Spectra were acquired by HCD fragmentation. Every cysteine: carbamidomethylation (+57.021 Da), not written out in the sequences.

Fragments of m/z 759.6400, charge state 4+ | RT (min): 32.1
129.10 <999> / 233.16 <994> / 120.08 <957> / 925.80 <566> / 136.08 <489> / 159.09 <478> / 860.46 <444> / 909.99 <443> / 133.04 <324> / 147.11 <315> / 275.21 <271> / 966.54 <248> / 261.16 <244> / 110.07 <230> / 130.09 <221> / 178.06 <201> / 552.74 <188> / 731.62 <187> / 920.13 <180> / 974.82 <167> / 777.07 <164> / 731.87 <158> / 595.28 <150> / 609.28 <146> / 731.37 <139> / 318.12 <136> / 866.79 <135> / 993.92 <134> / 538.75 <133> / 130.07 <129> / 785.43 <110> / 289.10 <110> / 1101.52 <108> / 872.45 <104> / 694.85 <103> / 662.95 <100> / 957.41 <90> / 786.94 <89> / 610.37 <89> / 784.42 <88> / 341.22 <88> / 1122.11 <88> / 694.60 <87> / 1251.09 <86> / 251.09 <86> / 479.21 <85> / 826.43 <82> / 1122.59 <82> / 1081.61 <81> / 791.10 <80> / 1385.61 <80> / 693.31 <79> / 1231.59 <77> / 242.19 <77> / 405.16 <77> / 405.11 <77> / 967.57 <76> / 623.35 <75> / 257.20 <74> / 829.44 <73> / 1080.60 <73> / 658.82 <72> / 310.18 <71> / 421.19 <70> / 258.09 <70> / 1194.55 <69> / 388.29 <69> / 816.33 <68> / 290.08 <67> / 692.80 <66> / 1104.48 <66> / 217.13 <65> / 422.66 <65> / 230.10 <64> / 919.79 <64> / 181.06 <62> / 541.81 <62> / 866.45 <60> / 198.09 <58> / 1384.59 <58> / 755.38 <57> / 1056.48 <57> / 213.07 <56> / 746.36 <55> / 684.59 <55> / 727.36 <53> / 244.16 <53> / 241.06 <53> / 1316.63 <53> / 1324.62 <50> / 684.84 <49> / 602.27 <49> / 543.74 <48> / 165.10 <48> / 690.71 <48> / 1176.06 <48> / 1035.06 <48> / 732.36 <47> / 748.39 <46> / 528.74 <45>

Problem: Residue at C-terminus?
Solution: It is lysine (K).

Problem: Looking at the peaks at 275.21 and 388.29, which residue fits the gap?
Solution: It works out to 113.08, which fits leucine or isoleucine (L/I) (residue mass 113.08).

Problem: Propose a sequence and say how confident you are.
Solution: LFCEDKSSHLVFINTREEQQWIKK [high]

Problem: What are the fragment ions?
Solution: [(110.07, "imm(H)"), (120.08, "imm(F)"), (129.10, "y1-H2O"), (130.09, "y1-NH3"), (133.04, "imm(C(cam))"), (147.11, "y1"), (159.09, "imm(W)"), (233.16, "a2"), (242.19, "IK internal"), (257.20, "y2-H2O"), (261.16, "b2"), (275.21, "y2"), (290.08, "CE internal"), (388.29, "y3"), (405.11, "CED internal"), (421.19, "b3"), (543.74, "b9-H2O^2+"), (552.74, "b9^2+"), (609.28, "b10^2+"), (658.82, "b11^2+"), (694.60, "y22^4+"), (694.85, "y22^4+ iso1"), (731.37, "y23^4+"), (731.62, "y23^4+ iso1"), (731.87, "y23^4+ iso2"), (732.36, "b12^2+"), (748.39, "y18^3+"), (755.38, "p-NH3^4+"), (786.94, "y12^2+"), (791.10, "y19^3+"), (829.44, "y20^3+"), (860.46, "y13^2+"), (872.45, "y21^3+"), (909.99, "y14^2+"), (925.80, "y22^3+"), (966.54, "y15^2+"), (974.82, "y23^3+"), (1035.06, "y16^2+"), (1104.48, "b9"), (1122.11, "y18^2+"), (1231.59, "b20^2+"), (1316.63, "b11"), (1324.62, "b21^2+")]